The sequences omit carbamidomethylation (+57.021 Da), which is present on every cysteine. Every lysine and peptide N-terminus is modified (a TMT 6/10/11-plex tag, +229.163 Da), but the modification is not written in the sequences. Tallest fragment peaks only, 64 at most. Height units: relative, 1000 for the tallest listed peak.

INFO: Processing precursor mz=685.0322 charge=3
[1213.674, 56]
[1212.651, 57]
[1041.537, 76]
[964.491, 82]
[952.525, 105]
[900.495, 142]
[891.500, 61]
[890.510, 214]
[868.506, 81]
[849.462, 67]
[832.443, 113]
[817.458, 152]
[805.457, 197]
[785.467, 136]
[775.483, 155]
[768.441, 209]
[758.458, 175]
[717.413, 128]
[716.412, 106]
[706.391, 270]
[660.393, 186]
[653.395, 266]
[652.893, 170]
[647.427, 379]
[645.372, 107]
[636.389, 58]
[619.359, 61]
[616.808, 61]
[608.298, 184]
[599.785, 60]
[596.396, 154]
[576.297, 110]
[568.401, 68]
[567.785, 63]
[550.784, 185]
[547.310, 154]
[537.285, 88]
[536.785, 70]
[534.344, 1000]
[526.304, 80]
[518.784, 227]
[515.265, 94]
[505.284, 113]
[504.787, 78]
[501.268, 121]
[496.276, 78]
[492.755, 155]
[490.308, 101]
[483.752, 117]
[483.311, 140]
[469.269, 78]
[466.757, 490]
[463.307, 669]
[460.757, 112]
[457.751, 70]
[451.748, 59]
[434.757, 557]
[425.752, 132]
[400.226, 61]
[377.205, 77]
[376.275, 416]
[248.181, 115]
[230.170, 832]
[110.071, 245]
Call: TLSNATM[+15.9949]HFVSENK, probability 99%
Modifications: oxidation on M7
Formula: C83[13C]8H147N21[15N]2O28S
Precursor mass error: +1.6 ppm
Cleavages seen: 9 of 13
Precursor neutral mass: 2052.075 Da
Peak annotations:
110.071 → Imm-H
230.170 → whole tag
376.275 → y1+
536.785 → y7-NH3++
537.285 → y7-NH3++ M+1
619.359 → y3+
645.372 → b4+
706.391 → y4+
716.412 → b5+
805.457 → y5+
817.458 → b6+
900.495 → b7-CH4SO+
952.525 → y6+
964.491 → b7+

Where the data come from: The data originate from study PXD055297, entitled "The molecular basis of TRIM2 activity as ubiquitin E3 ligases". Species listed for the study: Homo sapiens and Mus musculus. Sample conditions: method: TMT isobaric labelling, high pH reversed-phase fractionation, nanoLC-MS/MS DDA; fraction: fraction 3. The peptides come from proteins digested with trypsin. For these spectra the fragmentation method was HCD.